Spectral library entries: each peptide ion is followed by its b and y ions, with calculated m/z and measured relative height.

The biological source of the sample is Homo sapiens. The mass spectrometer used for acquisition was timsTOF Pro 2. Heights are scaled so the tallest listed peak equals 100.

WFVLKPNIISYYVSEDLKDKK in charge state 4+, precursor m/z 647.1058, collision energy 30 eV
1020.554;100.0[y17++] 275.208;98.9[y2+] 390.235;81.3[y3+] 737.875;72.5[y12++] 612.827;54.9[y10++] 746.441;52.7[y6+]
599.853;42.8[b10++] 962.515;40.6[y8+] 850.959;39.6[y14++] 1061.584;33.0[y9+] 518.330;29.7[y4+] 956.507;29.7[y16++]
998.582;23.1[b8+] 631.414;12.1[y5+] 334.155;11.0[b2+] 1474.742;11.0[y12+]

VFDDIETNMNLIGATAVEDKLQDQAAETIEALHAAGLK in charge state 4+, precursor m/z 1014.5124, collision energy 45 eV
1297.177;100.0[y25++] 709.436;68.8[y7+] 477.198;59.4[b4+] 1382.230;58.3[y27++] 1292.583;53.1[b11+] 1261.658;52.1[y24++]
761.915;46.9[y15++] 298.679;45.8[y6++] 662.367;42.7[y13++] 362.171;34.4[b3+] 909.515;32.3[y9+] 1325.688;32.3[y26++]
780.473;30.2[y8+] 1495.793;28.1[y29++] 883.458;26.0[y17++] 590.282;25.0[b5+] 317.218;24.0[y3+] 596.352;22.9[y6+]
1211.135;14.6[y23++] 1252.690;13.5[y12+] 459.293;11.5[y5+] 719.325;11.5[b6+] 1123.647;11.5[y11+] 1061.561;10.4[y20++]

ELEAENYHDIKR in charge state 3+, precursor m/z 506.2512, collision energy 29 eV
531.325;100.0[y4+] 668.384;75.8[y5+] 573.289;73.3[y9++] 537.770;56.7[y8++] 334.696;47.9[y5++] 473.249;44.6[y7++]
637.810;43.8[y10++] 416.227;42.5[y6++] 243.134;30.8[b2+] 945.490;30.8[y7+] 303.214;28.8[y2+] 1074.533;22.9[y8+]
572.256;21.7[b5+] 372.177;21.3[b3+] 694.352;18.8[y11++] 831.447;15.0[y6+] 416.298;5.0[y3+] 1145.570;4.2[y9+]

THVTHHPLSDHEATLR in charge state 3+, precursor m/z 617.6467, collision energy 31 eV
569.796;100.0[y10++] 357.178;83.8[b6++] 706.855;65.4[y12++] 460.288;61.0[y4+] 638.326;55.1[y11++] 726.389;52.2[y6+]
928.448;51.5[y8+] 696.326;47.8[b12++] 462.246;47.1[b8++] 421.212;45.6[y7++] 589.330;45.6[y5+] 1125.544;44.1[b10+]
713.348;43.4[b6+] 875.443;42.7[y15++] 631.805;39.7[b11++] 806.913;34.6[y14++] 439.230;33.8[b4+] 239.114;33.1[b2+]
841.416;32.3[y7+] 563.275;30.9[b10++] 1138.585;26.5[y10+] 338.182;24.3[b3+] 389.251;22.8[y3+] 757.379;20.6[y13++]
363.698;16.9[y6++] 505.762;16.2[b9++] 464.728;8.1[y8++] 576.289;8.1[b5+]

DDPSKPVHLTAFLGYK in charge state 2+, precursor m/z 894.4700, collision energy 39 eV
367.198;100.0[y3+] 1049.578;78.9[y9+] 1478.764;78.9[b14+] 328.114;73.3[b3+] 912.519;64.5[y8+] 543.241;62.2[b5+]
415.146;61.1[b4+] 799.435;48.9[y7+] 739.362;45.6[b7+] 698.387;42.2[y6+] 640.294;35.5[b6+] 1245.699;26.7[y11+]
480.282;13.3[y4+]

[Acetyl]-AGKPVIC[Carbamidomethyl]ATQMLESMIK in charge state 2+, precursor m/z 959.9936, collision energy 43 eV
299.171;100.0[b3+] 608.377;100.0[b6+] 391.237;96.2[y3+] 720.396;79.4[y6+] 607.312;53.3[y5+] 495.293;49.5[b5+]
478.269;48.6[y4+] 396.224;44.8[b4+] 1620.816;43.9[y14+] 1080.543;42.1[y9+] 1441.718;42.1[b13+] 1424.695;41.1[y12+]
768.407;30.8[b7+] 260.197;27.1[y2+] 979.495;22.4[y8+] 1523.763;13.1[y13+] 940.492;11.2[b9+] 1311.611;11.2[y11+]
1151.580;10.3[y10+]

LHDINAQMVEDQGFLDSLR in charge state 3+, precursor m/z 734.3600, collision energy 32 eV
792.400;100.0[b7+] 807.436;80.9[y7+] 302.177;77.0[y5++] 462.224;75.0[b8++] 511.758;73.0[b9++] 576.279;73.0[b10++]
1278.632;61.9[y11+] 404.222;58.5[y7++] 769.369;58.5[y13++] 935.495;57.9[y8+] 375.235;56.6[y3+] 603.346;55.3[y5+]
633.793;55.3[b11++] 396.704;54.0[b7++] 375.711;49.3[y6++] 490.262;48.7[y4+] 593.304;44.7[b5+] 1179.564;39.5[y10+]
918.451;37.5[y16++] 468.251;35.5[y8++] 750.414;34.2[y6+] 1266.578;34.2[b11+] 923.440;32.2[b8+] 639.820;29.6[y11++]
1050.521;29.0[y9+] 664.341;23.7[b6+] 1151.551;23.7[b10+] 726.333;19.1[b13++] 288.203;16.4[y2+] 251.150;15.1[b2+]
479.261;14.5[b4+] 1022.509;14.5[b9+] 1451.658;7.2[b13+] 366.177;6.6[b3+]

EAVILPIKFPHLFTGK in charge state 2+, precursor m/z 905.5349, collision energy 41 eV
300.155;100.0[b3+] 413.239;98.0[b4+] 526.324;57.0[b5+] 1397.830;55.0[y12+] 702.393;45.0[y6+] 1284.746;44.0[y11+]
1187.693;41.0[y10+] 1011.624;24.0[b9+] 623.376;21.0[b6+] 1074.609;21.0[y9+] 565.334;16.0[y5+] 452.250;13.0[y4+]
1358.819;12.0[b12+] 1505.888;12.0[b13+] 799.446;11.0[y7+] 946.515;11.0[y8+]

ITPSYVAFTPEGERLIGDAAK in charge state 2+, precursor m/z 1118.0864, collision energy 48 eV
562.287;100.0[b5+] 574.320;69.2[y6+] 1661.853;52.6[b15+] 1356.712;41.0[y13+] 687.404;32.1[y7+] 1574.817;14.1[y15+]
1029.569;12.8[y10+]

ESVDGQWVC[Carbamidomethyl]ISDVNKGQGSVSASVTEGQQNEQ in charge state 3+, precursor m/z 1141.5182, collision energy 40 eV
1117.013;100.0[b21++] 951.936;92.8[b17++] 1520.682;81.9[y15+] 1517.196;75.9[b29++] 802.337;72.3[b7+] 1125.017;67.5[y22++]
518.221;65.0[y4+] 1119.491;62.6[y10+] 1277.560;61.4[y12+] 1296.106;60.3[b25++] 616.257;57.8[b6+] 1061.436;56.6[b9+]
933.391;54.2[y8+] 901.405;49.4[b8+] 1190.528;44.6[y11+] 1073.497;43.4[b20++] 1181.559;37.4[y23++] 1311.109;34.9[y25++]
1261.552;28.9[b11+] 1196.048;27.7[b23++] 1574.218;26.5[b30++] 646.279;15.7[y5+] 1245.582;15.7[b24++] 1261.575;15.7[y24++]
431.177;14.5[b4+] 703.301;14.5[y6+] 1152.532;13.3[b22++] 1174.520;12.0[b10+] 1360.627;12.0[b26++] 1496.689;12.0[y28++]

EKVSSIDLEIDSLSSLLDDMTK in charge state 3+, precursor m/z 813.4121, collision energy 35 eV
609.255;100.0[y5+] 266.142;60.7[b5++] 722.339;59.3[y6+] 615.317;56.4[b11++] 1324.630;53.6[y12+] 1114.599;50.0[b10+]
494.228;49.3[y4+] 1209.603;49.3[y11+] 922.455;48.6[y8+] 1009.487;48.6[y9+] 658.833;47.1[b12++] 835.423;45.7[y7+]
954.480;42.8[y17++] 557.803;42.1[b10++] 501.261;41.4[b9++] 758.891;35.0[b14++] 802.407;35.0[b15++] 1229.626;33.6[b11+]
248.160;31.4[y2+] 444.245;31.4[b4+] 531.277;31.4[b5+] 759.388;31.4[b7+] 1437.714;30.7[y13+] 783.882;23.6[y14++]
1316.658;21.4[b12+] 380.198;20.0[b7++] 644.361;20.0[b6+] 715.375;19.3[b13++] 357.213;17.9[b3+] 379.201;17.1[y3+]
872.472;16.4[b8+] 1001.515;16.4[b9+] 1429.742;14.3[b13+] 1122.571;10.7[y10+]

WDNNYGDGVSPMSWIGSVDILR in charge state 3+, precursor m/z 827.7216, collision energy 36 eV
759.436;100.0[y7+] 872.520;79.4[y8+] 436.764;40.6[y8++] 1145.631;33.0[y10+] 615.382;31.7[y5+] 1058.599;30.8[y9+]
702.414;25.4[y6+] 516.314;25.0[y4+] 730.882;23.7[y13++] 1021.401;22.3[b9+] 401.287;19.2[y3+] 894.951;19.2[y17++]
693.263;17.4[b5+] 530.199;16.5[b4+] 922.333;16.1[b8+] 1609.638;15.6[b14+] 1336.526;13.4[b12+] 573.319;13.0[y10++]
302.114;12.5[b2+] 750.284;12.5[b6+] 416.156;10.7[b3+] 687.366;10.7[y12++] 1373.725;7.6[y12+] 865.311;5.4[b7+]
529.803;4.9[y9++] 1108.433;4.9[b10+] 1276.672;4.5[y11+] 1423.558;4.5[b13+]

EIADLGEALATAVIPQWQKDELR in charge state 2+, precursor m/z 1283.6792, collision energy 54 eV
1199.617;100.0[y9+] 912.467;85.0[b9+] 799.383;70.0[b8+] 1155.589;70.0[b12+] 532.273;60.0[y4+] 417.246;46.7[y3+]
1411.769;41.7[y11+]

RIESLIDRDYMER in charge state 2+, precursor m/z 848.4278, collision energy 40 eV
598.265;100.0[y4+] 827.462;66.7[b7+] 175.119;52.2[y1+] 435.202;33.3[y3+] 869.393;18.9[y6+] 1098.590;9.9[b9+]
599.351;9.0[b5+] 713.292;9.0[y5+]